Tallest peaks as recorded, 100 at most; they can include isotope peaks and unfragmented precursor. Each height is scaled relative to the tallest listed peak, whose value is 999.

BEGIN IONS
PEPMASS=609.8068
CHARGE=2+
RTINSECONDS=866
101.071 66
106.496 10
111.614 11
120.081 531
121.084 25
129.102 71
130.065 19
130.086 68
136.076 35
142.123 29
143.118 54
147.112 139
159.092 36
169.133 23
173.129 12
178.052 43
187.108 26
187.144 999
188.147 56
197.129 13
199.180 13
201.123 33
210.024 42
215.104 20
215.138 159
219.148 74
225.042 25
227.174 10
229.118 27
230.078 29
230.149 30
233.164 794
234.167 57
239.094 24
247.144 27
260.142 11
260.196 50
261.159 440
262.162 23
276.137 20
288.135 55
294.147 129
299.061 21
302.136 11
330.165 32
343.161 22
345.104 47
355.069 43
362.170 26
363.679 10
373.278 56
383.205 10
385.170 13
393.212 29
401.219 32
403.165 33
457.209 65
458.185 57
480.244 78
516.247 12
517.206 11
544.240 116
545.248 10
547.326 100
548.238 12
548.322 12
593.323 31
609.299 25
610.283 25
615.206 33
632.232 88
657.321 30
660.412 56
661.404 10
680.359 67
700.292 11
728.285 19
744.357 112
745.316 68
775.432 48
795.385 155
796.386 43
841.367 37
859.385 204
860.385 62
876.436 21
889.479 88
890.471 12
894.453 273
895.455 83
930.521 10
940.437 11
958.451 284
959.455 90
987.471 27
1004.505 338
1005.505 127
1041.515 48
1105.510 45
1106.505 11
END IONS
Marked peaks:
y1+ 147.112
y2+ 294.147
y3+ 457.209
y4+ 544.240
y5+ 657.321
y6+ 744.357
y7+ 859.385
y8+ 958.451
y9+ 1105.510
b2+ 261.159
y1-H2O+ 129.102
y1-NH3+ 130.086
y2-CH4SO+ 230.149
y2-H2O+ 276.137
y3-CH4SO+ 393.212
y4-CH4SO+ 480.244
y5-CH4SO+ 593.323
y6-CH4SO+ 680.359
y6-H2O++ 363.679
y7-CH4SO+ 795.385
y7-H2O+ 841.367
y8-CH4SO+ 894.453
y8-H2O+ 940.437
y9-CH4SO+ 1041.515
a2+ 233.164
int. SL-CO 173.129
int. VD-CO 187.108
int. SL 201.123
int. VD 215.104
int. FV-CO 219.148
int. FV 247.144
int. VDS 302.136
int. FVD 362.170
Imm-F 120.081
Imm-Y 136.076
Imm-F M+1 121.084
a2+ M+1 234.167
b2+ M+1 262.162
y4+ M+1 545.248
y7-CH4SO+ M+1 796.386
y7+ M+1 860.385
y8-CH4SO+ M+1 895.455
y8+ M+1 959.455
y9+ M+1 1106.505
Peptide: LFVDSLSYM(+15.99)K
Match confidence: near certain, 99%
Chemical formula: C56H87N11O17S | Monoisotopic mass: 1217.6002 Da | Explained intensity: 57% | Backbone bonds with an ion: 9 of 9 | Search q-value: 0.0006 | From protein: Multifunctional protein pyr1-3 (pyr1-3, P20054) | Position in protein: 1444-1453 | Organism: Dictyostelium discoideum | Precursor neutral mass: 1217.599 Da

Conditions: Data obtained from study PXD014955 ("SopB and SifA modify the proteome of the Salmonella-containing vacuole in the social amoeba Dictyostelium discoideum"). Species listed for the study: Dictyostelium discoideum and Salmonella enterica subsp. enterica serovar Typhimurium str. 14028S. Recorded for this sample: fraction: gel slice 1. Protein cleavage by trypsin. Peptides were fragmented with HCD and the spectra were recorded on Q Exactive.